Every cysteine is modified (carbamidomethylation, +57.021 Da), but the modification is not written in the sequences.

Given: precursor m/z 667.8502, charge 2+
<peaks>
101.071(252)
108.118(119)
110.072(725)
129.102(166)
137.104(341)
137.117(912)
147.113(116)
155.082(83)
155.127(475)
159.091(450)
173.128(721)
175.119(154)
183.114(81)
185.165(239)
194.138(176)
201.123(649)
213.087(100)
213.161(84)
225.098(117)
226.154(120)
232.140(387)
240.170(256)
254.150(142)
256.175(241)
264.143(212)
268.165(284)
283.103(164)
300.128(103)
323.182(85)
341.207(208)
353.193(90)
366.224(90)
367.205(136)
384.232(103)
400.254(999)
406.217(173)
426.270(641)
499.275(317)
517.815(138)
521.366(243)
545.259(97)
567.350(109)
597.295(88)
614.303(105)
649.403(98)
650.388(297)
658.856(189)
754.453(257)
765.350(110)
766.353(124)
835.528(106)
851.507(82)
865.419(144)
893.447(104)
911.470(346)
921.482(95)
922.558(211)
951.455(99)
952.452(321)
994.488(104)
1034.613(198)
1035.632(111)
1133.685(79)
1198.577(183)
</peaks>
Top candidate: K[Label:13C(6)15N(2)]GETPTVDGTWK[Label:13C(6)15N(2)]
Estimated confidence: near certain
Molecular formula: C46[13C]12H91N11[15N]4O20; Monoisotopic mass: 1333.6849 Da; Mass error: +0.7 ppm; Bond coverage: 9 of 11; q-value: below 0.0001; Organism: Homo sapiens; Neutral mass: 1333.686 Da
Interpreted peaks: 137.117 is y1-H2O, 155.127 is y1, 159.091 is imm W, 911.470 is y8, 499.275 is y4, 341.207 is y2, 1198.577 is y11, 194.138 is b2, 406.217 is b4-H2O, 614.303 is y5, 994.488 is b10, 893.447 is b9, 323.182 is b3

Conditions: Source species: Homo sapiens. The sample: strain: HEK293T; material: nuclear extract pull-down; extract: mononucleosome pull-down, in-gel digest; bait: H2AK119ub1 mononucleosome and unmodified H2A mononucleosome mixed. The proteins were cleaved with trypsin. MS/MS on Q Exactive, fragmentation by HCD.